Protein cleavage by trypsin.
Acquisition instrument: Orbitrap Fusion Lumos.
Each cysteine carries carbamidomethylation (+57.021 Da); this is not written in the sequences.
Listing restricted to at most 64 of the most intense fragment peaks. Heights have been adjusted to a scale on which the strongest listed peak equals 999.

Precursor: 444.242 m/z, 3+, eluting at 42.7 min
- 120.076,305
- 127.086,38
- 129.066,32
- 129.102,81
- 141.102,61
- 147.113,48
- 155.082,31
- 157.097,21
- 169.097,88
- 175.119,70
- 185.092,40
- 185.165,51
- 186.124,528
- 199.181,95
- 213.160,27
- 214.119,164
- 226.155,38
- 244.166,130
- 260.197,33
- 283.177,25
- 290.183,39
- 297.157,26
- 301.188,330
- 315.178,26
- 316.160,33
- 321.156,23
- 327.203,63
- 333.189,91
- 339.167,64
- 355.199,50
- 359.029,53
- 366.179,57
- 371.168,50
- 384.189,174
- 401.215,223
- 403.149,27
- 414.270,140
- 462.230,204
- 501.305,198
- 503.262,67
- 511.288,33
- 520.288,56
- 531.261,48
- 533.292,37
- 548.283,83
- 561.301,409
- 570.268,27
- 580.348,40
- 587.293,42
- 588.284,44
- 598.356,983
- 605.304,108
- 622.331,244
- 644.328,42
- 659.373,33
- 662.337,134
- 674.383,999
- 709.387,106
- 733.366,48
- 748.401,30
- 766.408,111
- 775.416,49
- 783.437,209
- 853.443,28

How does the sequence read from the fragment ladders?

Precursor (3+) at m/z 444.242: neutral mass 1329.704 Da.

Take water plus a proton (19.018) as the start and read the y series from the C-terminus:
y1 147.113: +128.095 = K
y2 244.166: +97.053 = P
y3 301.188: +57.022 = G
y4 414.270: +113.082 = L/I
y5 501.305: +87.035 = S
y6 598.356: +97.051 = P
y8 783.437: +185.081 = possibly A + N, or G + Q
From the end of the y ladder to the whole peptide (MH+): 547.27 = a stretch that the mass alone does not identify

For the b series, read from the N-terminus and start from a proton (1.007):
b2 186.124: +185.117 = possibly G + K
b4 401.215: +215.091 = possibly N + T, or Q + S
b5 548.283: +147.068 = F
b6 605.304: +57.021 = G
b7 733.366: +128.062 = Q

Sequence with mass gaps: (185.117 Da)(215.091 Da)FGQPSLGPK. Leu and Ile weigh the same, so both are written L.

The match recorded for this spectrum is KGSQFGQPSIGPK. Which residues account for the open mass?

185.117 = KG (calculated 185.116)
215.091 = SQ (calculated 215.091)
Its calculated mass is 1329.704 Da, and the precursor gives 1329.704.

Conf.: almost certain
Peak labels: 147.113 is y1+, 244.166 is y2+, 301.188 is y3+, 414.270 is y4+, 501.305 is y5+, 598.356 is y6+, 783.437 is y8+, 186.124 is b2+, 401.215 is b4+, 548.283 is b5+, 605.304 is b6+, 733.366 is b7+, 129.102 is y1-H2O+, 226.155 is y2-H2O+, 283.177 is y3-H2O+, 580.348 is y6-H2O+, 709.387 is y7-NH3+, 355.199 is y7-NH3++, 766.408 is y8-NH3+, 169.097 is b2-NH3+, 384.189 is b4-NH3+, 531.261 is b5-NH3+, 587.293 is b6-H2O+, 520.288 is a5+, 127.086 is int GP-CO, 155.082 is int GP, 157.097 is int PS-CO, 185.092 is int PS
Probably mixed in: NVLVESAR [z=2] - 175.119 is y1+, 214.119 is b2+, 327.203 is b3+, 333.189 is y3+, 462.230 is y4+, 561.301 is y5+, 674.383 is y6+